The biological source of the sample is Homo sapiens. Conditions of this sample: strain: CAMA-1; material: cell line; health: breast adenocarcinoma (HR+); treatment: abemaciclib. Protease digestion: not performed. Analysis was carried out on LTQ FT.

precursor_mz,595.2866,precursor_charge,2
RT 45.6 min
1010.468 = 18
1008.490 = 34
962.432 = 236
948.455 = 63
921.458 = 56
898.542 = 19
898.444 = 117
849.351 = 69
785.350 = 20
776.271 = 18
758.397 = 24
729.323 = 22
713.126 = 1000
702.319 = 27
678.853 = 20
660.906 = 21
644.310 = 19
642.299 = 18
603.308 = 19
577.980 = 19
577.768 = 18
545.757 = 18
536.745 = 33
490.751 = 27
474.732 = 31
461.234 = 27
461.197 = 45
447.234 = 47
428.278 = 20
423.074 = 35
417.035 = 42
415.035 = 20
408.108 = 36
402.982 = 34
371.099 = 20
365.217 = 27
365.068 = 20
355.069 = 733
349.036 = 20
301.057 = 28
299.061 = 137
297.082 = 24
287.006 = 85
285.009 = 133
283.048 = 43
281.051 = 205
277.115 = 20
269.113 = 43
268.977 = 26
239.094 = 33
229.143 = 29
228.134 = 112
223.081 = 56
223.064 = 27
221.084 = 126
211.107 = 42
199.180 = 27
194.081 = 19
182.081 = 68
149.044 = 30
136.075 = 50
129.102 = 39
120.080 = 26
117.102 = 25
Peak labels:
136.075  imm Y
182.081  y1
211.107  b2-17
228.134  b2
269.113  y2
461.234  b7(2+)
536.745  y8-18(2+)
545.757  y8(2+)
702.319  y5
758.397  b6
849.351  y6
898.444  y7-64
921.458  b7
962.432  y7
1008.490  b8
Best match: VQIM(ox)RNYSY 99%
Mods: oxidation on M4 | Elemental formula: C52H80N14O16S | Monoisotopic mass: 1188.5597 Da | Precursor mass error: -0.9 ppm | Matched intensity: 21% | Cleavages seen: 7 of 8 | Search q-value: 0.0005 | Observed mass: 1188.559 Da | Order not shown by the fragments: R5-N6